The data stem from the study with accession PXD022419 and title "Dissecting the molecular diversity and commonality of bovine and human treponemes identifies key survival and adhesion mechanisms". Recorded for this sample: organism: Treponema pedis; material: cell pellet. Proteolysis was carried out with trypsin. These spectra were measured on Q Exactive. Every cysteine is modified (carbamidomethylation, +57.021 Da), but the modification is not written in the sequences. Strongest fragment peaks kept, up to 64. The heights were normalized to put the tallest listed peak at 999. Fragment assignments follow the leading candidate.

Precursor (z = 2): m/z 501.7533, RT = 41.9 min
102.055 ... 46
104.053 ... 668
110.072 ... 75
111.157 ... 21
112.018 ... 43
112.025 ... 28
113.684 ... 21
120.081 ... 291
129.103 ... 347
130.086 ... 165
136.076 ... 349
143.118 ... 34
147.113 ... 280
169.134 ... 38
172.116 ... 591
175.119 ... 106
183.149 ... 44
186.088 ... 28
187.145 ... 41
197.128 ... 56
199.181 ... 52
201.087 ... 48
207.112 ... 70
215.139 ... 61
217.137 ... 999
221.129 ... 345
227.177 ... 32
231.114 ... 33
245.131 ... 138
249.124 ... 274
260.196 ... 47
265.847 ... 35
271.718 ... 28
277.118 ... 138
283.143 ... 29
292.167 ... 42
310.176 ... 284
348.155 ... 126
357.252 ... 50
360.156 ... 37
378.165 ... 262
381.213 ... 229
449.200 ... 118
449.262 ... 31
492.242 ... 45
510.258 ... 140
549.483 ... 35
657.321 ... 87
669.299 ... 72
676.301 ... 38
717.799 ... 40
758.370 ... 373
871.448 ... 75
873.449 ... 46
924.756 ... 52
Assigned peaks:
- y1+, 147.113
- y2+, 310.176
- y3+, 381.213
- y4+, 510.258
- y5+, 657.321
- y6+, 758.370
- y7+, 871.448
- b2+, 245.131
- y1-H2O+, 129.103
- y1-NH3+, 130.086
- y2-H2O+, 292.167
- y4-H2O+, 492.242
- a2+, 217.137
- internal-LT-CO, 187.145
- internal-LT-H2O, 197.128
- internal-EA, 201.087
- internal-LT, 215.139
- internal-TF-CO, 221.129
- internal-TF-H2O, 231.114
- internal-TF, 249.124
- internal-FE, 277.118
- internal-FEA, 348.155
- internal-TFE-H2O, 360.156
- internal-TFE, 378.165
- internal-TFEA, 449.200
- immonium E, 102.055
- immonium M, 104.053
- immonium F, 120.081
- immonium Y, 136.076
Candidate: MLTFEAYK [firm, 99%]
Mods: none; Share of listed intensity explained: 78%; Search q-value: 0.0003; Protein match: Tyrosine--tRNA ligase (tyrS, S6A1P5); Protein positions: 147-154; Residues whose order the peaks leave open: none